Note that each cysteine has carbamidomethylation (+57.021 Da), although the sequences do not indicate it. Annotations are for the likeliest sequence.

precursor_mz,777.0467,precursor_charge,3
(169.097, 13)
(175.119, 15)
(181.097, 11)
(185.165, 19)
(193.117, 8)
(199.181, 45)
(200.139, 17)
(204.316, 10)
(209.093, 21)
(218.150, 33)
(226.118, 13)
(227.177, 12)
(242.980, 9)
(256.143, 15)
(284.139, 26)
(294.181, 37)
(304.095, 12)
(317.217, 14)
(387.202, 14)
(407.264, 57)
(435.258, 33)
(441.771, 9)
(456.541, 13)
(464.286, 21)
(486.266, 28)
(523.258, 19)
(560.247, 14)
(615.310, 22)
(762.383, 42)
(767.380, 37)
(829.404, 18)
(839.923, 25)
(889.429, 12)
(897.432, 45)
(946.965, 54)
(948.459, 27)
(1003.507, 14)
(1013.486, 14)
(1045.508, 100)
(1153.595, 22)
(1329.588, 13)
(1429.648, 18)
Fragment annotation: 175.119 [y1], 226.118 [int PAG], 256.143 [b5-H2O(2+)], 387.202 [y3], 486.266 [y4], 523.258 [y8(2+)], 560.247 [int PWFE], 615.310 [y5], 762.383 [y6], 829.404 [b8], 948.459 [y7], 1045.508 [y8], 1153.595 [b12]
Peptide candidates:
- TKEGLDNAPAGVMPWFEVPDR [90%]
Mods: none | Matched intensity: 35% | Protein: Bis(5'-nucleosyl)-tetraphosphatase, symmetrical (apaH, Q1LJR7) | Location: 210-230 | Taxon: Cupriavidus metallidurans | Measured neutral mass: 2328.118 Da

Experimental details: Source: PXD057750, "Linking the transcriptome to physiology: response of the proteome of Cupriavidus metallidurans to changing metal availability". Species sampled: Cupriavidus metallidurans CH34. Sample details: medium: Tris-buffered mineral salt medium with sodium gluconate. Digestion was done with trypsin. Which instrument and fragmentation? Orbitrap Exploris 480 and HCD.